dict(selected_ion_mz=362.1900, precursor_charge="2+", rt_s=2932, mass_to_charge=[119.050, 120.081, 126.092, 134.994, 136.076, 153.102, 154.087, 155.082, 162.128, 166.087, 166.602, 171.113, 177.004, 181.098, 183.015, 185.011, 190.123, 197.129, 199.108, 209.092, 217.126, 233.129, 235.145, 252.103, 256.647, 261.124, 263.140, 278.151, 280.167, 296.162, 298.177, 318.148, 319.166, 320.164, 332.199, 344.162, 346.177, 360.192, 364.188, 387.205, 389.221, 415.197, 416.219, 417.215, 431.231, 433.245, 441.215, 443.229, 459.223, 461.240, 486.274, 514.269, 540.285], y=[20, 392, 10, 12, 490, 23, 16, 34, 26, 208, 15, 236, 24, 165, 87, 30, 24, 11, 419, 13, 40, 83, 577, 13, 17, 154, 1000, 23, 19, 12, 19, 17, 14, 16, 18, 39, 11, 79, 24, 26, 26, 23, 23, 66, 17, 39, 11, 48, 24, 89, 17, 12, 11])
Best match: YVPTPF (60%)
What each peak is: 166.087 [y1 +F], 364.188 [y3 +TP], 263.140 [b2 +YV], 360.192 [b3 +P], 461.240 [b4 +T], 346.177 [y3-H2O], 443.229 [b4-H2O], 540.285 [b5-H2O], 235.145 [a2], 332.199 [a3], 433.245 [a4], 171.113 [internal PT-CO], 181.098 [internal PT-H2O], 197.129 [internal VP], 199.108 [internal PT], 278.151 [internal PTP-H2O], 280.167 [internal VPT-H2O], 296.162 [internal PTP], 298.177 [internal VPT], 120.081 [F immonium], 136.076 [Y immonium]

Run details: The sample originates from Homo sapiens. Fragmentation mode: HCD.